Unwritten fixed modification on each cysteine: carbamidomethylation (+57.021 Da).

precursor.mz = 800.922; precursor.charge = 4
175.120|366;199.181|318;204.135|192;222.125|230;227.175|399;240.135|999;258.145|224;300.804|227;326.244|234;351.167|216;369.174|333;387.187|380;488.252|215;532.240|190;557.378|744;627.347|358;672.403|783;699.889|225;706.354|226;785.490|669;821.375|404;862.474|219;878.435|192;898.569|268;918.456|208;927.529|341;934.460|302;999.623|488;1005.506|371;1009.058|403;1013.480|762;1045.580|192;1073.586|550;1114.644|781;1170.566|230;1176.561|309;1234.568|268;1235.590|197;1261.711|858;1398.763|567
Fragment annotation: y2 = 204.135 | b11^2 = 627.347 | y6 = 706.354 | y7 = 821.375 | b16^2 = 927.529 | y8 = 934.460 | y9 = 1005.506 | b9 = 1045.580 | y11-CH4SO = 1170.566 | y11 = 1234.568
Peptide candidates:
1) KFDLDLLVTHALPFDKINDAIDLM(+15.99)NQGK (fairly high)
PTMs: oxidation on M24; Elemental formula: C144H230N36O44S; Monoisotopic mass: 3199.6587 Da; Matched intensity: 19%; Source protein: All-trans-retinol dehydrogenase [NAD(+)] ADH4 (Adh4, Q64563); Location: 342-369; Order taken from the database: K1-T9, H10-A11, L12-K16, N18-D19, L23-Q26, G27-K28

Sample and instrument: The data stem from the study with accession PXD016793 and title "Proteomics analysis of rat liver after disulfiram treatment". Organism(s): Rattus norvegicus. Conditions of this sample: strain: Sprague-Dawley; material: liver; treatment: disulfiram; dose: 100 mg/kg body weight; medium: standard diet; time: 12 weeks. Protein cleavage by trypsin. Instrument: Q Exactive, HCD.